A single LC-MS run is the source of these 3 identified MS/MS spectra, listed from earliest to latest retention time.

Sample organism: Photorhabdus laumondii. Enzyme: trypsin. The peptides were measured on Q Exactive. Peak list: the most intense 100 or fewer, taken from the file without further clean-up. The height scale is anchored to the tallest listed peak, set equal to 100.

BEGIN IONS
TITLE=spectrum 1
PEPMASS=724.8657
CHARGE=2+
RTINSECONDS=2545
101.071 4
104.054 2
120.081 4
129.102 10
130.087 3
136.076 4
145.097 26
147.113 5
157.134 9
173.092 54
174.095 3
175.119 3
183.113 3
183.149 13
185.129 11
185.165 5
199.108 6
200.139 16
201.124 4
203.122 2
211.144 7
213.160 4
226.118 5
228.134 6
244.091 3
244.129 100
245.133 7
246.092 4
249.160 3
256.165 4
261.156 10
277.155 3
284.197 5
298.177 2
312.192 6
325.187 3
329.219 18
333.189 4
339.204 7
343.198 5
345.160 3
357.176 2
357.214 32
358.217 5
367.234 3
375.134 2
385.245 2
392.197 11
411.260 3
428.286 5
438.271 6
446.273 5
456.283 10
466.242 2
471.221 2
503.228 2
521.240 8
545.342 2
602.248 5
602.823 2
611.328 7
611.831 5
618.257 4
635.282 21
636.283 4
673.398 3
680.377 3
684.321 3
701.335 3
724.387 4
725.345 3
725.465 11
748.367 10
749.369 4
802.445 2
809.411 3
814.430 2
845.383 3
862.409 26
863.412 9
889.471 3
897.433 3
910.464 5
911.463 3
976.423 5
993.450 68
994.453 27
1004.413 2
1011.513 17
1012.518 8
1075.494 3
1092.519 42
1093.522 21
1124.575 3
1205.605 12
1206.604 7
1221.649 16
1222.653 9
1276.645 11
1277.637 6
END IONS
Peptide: TAALVMNINEMNK
Estimated confidence: very strong
Peak annotations: Imm-M (104.054), y1-H2O (129.102), y1-NH3 (130.087), a2 (145.097), y1 (147.113), int. AL-CO (157.134), b2 (173.092), b2 13C (174.095), int. AL (185.129), int. LV-CO (185.165), int. LV (213.160), b3-H2O (226.118), int. NE (244.091), b3 (244.129), b3 13C (245.133), int. MN (246.092), int. AAL (256.165), y2 (261.156), int. ALV (284.197), a4 (329.219), b4-H2O (339.204), int. VMN (345.160), int. INE (357.176), b4 (357.214), b4 13C (358.217), int. NEM (375.134), y3 (392.197), a5 (428.286), b5-H2O (438.271), b5 (456.283), int. NINE (471.221), y4-H2O (503.228), y4 (521.240), y5-NH3 (618.257), y5 (635.282), y5 13C (636.283), y6 (748.367), y6 13C (749.369), y7-NH3 (845.383), y7 (862.409), y7 13C (863.412), y8-NH3 (976.423), y8 (993.450), y8 13C (994.453), y9-NH3 (1075.494), y9 (1092.519), y9 13C (1093.522), y10 (1205.605), y10 13C (1206.604), y11 (1276.645), y11 13C (1277.637)
Probable co-eluting peptide: NLPITTETLYQR (2+), giving y1 (175.119), b2 (228.134), b3 (325.187), y3 (466.242), y5 (680.377), y6 (809.411), y7 (910.464), y8 (1011.513), y10 (1221.649)

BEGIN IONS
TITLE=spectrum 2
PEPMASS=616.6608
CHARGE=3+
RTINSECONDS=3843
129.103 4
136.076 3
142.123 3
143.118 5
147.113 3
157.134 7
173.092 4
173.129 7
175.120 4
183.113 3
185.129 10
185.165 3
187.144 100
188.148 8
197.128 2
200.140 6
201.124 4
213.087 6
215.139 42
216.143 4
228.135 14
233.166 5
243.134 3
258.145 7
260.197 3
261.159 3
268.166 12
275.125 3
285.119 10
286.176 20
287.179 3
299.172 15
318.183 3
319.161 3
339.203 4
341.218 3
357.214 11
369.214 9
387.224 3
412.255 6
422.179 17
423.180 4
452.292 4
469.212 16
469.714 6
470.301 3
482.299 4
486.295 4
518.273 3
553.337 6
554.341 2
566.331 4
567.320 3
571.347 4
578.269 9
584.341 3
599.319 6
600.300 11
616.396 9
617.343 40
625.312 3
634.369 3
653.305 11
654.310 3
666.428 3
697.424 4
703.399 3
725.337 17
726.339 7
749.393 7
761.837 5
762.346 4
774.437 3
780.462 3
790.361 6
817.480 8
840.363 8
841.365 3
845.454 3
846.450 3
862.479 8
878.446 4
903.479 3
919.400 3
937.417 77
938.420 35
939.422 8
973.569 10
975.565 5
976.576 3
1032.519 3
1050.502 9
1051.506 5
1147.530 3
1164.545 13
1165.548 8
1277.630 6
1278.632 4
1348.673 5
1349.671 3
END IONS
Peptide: TLATIALNLPDFGVHHE
Estimated confidence: very strong
Peak annotations: int. LA-CO (157.134), int. AT (173.092), int. LA (185.129), a2 (187.144), a2 13C (188.148), b2-H2O (197.128), int. LN-CO (200.140), int. PD (213.087), b2 (215.139), b2 13C (216.143), int. LN (228.135), b3-H2O (268.166), int. HH (275.125), y2 (285.119), b3 (286.176), b3 13C (287.179), int. ALN (299.172), int. LNL (341.218), int. ATIA (357.214), b4-H2O (369.214), b4 (387.224), int. IALN (412.255), y3 (422.179), y3 13C (423.180), y8^2+ (469.212), y8^2+ 13C (469.714), b5-H2O (482.299), b6-H2O (553.337), b6-H2O 13C (554.341), b6 (571.347), y5 (578.269), int. PDFGVH (653.305), int. PDFGVH 13C (654.310), y6 (725.337), y6 13C (726.339), b8-H2O (780.462), y7 (840.363), y7 13C (841.365), y8-H2O (919.400), y8 (937.417), y8 13C (938.420), y8 13C2 (939.422), y9 (1050.502), y9 13C (1051.506), y10 (1164.545), y10 13C (1165.548), y11 (1277.630), y11 13C (1278.632), y12 (1348.673), y12 13C (1349.671)

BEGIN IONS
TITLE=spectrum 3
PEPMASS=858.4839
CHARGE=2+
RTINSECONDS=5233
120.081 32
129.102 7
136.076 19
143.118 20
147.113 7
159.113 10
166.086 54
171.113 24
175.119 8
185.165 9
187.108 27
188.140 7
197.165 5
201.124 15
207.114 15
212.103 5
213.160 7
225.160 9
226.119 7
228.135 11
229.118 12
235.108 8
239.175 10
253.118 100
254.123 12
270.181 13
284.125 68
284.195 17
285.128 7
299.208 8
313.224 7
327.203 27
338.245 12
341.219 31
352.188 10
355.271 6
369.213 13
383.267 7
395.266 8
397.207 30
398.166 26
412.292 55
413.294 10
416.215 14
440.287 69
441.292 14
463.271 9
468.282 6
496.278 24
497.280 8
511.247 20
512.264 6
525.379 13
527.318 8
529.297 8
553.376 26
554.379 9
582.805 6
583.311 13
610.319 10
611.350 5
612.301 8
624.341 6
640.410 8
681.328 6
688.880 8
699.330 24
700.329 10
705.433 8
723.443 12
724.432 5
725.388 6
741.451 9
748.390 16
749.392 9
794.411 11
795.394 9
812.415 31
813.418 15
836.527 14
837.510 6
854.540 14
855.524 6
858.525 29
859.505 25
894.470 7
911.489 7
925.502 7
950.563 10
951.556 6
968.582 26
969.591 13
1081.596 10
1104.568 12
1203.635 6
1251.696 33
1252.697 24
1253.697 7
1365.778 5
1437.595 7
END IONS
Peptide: GILGVISTLNPADIVSF
Estimated confidence: very strong
Peak annotations: Imm-F (120.081), a2 (143.118), y1 (166.086), b2 (171.113), y2-H2O (235.108), y2 (253.118), y2 13C (254.123), int. LGV (270.181), int. PAD (284.125), b3 (284.195), int. PAD 13C (285.128), a4 (313.224), b4 (341.219), y3 (352.188), int. ILGV (383.267), int. PADI (397.207), int. NPAD (398.166), a5 (412.292), a5 13C (413.294), int. STLN (416.215), b5 (440.287), b5 13C (441.292), int. PADIV (496.278), int. PADIV 13C (497.280), a6 (525.379), b6 (553.376), b6 13C (554.379), int. PADIVS (583.311), b7 (640.410), b8-H2O (723.443), b8 (741.451), y7 (748.390), y7 13C (749.392), b9-H2O (836.527), b9 (854.540), b10-H2O (950.563), b10-H2O 13C (951.556), b10 (968.582), b10 13C (969.591), b13 (1251.696), b13 13C (1252.697), b13 13C2 (1253.697)